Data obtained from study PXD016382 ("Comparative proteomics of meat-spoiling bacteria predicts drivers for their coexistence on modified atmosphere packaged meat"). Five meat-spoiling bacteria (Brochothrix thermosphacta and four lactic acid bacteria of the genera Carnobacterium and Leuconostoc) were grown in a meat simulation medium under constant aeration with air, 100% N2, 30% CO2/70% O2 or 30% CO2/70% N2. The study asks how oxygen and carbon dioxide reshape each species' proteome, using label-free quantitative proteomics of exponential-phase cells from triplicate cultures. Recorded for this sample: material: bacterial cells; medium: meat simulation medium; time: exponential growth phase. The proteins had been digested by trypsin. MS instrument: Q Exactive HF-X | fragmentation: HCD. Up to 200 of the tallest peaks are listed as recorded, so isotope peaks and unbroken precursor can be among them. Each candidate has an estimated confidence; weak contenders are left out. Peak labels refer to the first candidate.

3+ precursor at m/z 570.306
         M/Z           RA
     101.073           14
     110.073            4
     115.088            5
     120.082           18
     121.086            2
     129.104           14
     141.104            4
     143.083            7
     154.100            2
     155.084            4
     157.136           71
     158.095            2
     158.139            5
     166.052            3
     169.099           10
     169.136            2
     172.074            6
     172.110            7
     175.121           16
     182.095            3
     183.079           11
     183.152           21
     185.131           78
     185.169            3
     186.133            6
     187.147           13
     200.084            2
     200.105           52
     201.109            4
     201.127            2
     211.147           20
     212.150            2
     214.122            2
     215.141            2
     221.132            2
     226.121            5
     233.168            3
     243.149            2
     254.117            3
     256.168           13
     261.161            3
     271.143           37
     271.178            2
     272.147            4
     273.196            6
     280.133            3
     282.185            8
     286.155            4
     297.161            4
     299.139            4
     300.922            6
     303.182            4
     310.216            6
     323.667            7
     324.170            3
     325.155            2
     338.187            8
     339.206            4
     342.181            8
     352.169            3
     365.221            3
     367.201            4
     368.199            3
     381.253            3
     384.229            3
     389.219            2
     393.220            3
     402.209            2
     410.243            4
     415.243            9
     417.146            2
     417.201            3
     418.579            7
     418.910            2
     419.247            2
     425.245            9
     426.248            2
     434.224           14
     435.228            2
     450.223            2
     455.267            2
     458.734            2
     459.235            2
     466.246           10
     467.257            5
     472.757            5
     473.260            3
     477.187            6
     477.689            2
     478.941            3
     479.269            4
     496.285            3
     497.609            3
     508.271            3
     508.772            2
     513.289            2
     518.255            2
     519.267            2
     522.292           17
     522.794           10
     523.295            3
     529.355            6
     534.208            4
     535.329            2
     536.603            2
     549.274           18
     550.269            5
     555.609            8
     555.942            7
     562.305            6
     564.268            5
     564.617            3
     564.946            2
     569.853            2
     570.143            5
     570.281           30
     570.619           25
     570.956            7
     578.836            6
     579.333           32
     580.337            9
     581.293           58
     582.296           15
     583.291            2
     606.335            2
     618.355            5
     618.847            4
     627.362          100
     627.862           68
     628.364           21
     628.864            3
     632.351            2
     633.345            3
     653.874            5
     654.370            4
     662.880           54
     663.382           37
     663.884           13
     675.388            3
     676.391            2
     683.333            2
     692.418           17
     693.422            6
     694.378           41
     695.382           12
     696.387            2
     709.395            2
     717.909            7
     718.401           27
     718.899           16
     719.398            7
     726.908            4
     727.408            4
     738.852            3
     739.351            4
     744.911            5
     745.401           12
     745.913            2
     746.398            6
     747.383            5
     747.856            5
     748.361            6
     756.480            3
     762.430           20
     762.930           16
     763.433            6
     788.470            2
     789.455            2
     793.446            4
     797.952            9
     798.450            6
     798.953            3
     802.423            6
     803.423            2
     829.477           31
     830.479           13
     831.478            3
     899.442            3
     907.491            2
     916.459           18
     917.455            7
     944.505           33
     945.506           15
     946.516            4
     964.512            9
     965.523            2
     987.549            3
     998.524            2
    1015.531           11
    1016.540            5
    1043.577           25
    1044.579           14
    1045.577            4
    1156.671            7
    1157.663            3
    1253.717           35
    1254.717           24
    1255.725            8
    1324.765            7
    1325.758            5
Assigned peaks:
175.121	y1
303.182	y2
434.224	y3
581.293	y4
694.378	y5
793.446	y6
907.491	y7
964.512	y8
402.209	b4
549.274	b5
323.667	b6^2
745.401	b7
802.423	b8
916.459	b9
458.734	b9^2
1015.531	b10
508.271	b10^2
158.095	y1-17
286.155	y2-17
417.201	y3-17
564.268	y4-17
899.442	b9-17
450.223	b9-17^2
101.073	immonium Q
120.082	immonium F
121.086	immonium F M+1
324.170	b6^2 M+1
435.228	y3 M+1
459.235	b9^2 M+1
508.772	b10^2 M+1
582.296	y4 M+1
695.382	y5 M+1
696.387	y5 M+2
746.398	b7 M+1
803.423	b8 M+1
917.455	b9 M+1
965.523	y8 M+1
1016.540	b10 M+1
Candidate: KTGDFPVGNVIFMQR
How sure: 0.99
Modified residues: none | Cleavages seen: 11 of 14 | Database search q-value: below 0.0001 | Protein match: Lactoylglutathione lyase related lyase (C122C_0951, A0A9Q3SY66) | Residues: 34-48 | Organism: Leuconostoc gasicomitatum | Neutral mass: 1707.896 Da
Likely co-fragmented peptide: LAAQAPIVDHILQYR (3+, m/z 570.00): b2 185.131, b3 256.168, y2 338.187, b4 384.229, b5 455.267, y3 466.246, y4 579.333, y5 692.418, y6 829.477, y7 944.505, y8 1043.577, y10 1253.717